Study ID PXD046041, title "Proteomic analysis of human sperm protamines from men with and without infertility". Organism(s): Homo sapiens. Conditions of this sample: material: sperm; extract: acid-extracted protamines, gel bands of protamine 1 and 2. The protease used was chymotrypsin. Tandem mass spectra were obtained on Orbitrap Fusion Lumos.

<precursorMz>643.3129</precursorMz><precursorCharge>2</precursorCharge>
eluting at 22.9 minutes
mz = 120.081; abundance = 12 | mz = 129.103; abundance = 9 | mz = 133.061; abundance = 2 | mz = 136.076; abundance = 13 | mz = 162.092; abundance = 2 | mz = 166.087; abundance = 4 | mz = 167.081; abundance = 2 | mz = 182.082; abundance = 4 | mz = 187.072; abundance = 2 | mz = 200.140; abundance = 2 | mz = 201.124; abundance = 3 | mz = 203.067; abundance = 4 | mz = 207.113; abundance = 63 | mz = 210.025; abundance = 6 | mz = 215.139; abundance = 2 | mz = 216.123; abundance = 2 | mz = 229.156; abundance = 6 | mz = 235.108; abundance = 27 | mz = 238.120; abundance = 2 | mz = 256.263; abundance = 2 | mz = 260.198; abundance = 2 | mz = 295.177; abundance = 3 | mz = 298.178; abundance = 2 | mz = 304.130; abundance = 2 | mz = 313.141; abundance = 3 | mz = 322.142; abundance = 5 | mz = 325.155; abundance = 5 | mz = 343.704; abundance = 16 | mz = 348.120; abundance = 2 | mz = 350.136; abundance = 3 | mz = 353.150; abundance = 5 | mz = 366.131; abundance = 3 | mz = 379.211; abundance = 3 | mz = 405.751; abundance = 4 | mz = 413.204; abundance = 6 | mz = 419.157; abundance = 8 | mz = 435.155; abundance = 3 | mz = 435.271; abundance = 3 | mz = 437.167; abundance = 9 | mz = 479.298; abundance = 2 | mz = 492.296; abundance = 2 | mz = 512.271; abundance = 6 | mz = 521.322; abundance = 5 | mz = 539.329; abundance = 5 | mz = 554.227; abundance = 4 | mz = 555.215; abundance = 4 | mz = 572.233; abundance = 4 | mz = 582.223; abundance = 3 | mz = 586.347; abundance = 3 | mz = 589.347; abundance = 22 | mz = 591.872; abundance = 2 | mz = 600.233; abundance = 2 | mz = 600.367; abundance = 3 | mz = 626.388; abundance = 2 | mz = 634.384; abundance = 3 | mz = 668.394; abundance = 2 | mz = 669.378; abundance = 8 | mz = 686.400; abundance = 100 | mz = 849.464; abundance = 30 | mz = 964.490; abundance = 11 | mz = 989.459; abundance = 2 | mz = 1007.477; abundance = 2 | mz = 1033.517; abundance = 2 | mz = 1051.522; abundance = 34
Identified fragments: y6 686.400; a2 207.113; y9 1051.522; y7 849.464; b2 235.108; y5 589.347; y6++ 343.704; imm. Y 136.076; imm. F 120.081; y8 964.490; b4 437.167; y6-NH3 669.378; b4-H2O 419.157; int(PPLGR) 521.322; b3 322.142; y1 166.087; a5 572.233; int(SD) 203.067; b5-H2O 582.223; y3 379.211; int(FSD) 350.136; int(SDY) 366.131; y5++ 295.177; int(SDY-H2O) 348.120; y9-H2O 1033.517; b5 600.233; b3-H2O 304.130; y4 492.296
Proposed peptides:
1. SFSDYPPLGRF - 0.99
Theoretical neutral mass: 1284.6139 Da; Error: -2.1 ppm; Share of listed intensity explained: 78%; Cleavages seen: 8 of 10; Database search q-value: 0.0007; Residues whose order the peaks leave open: S1-F2, G9-R10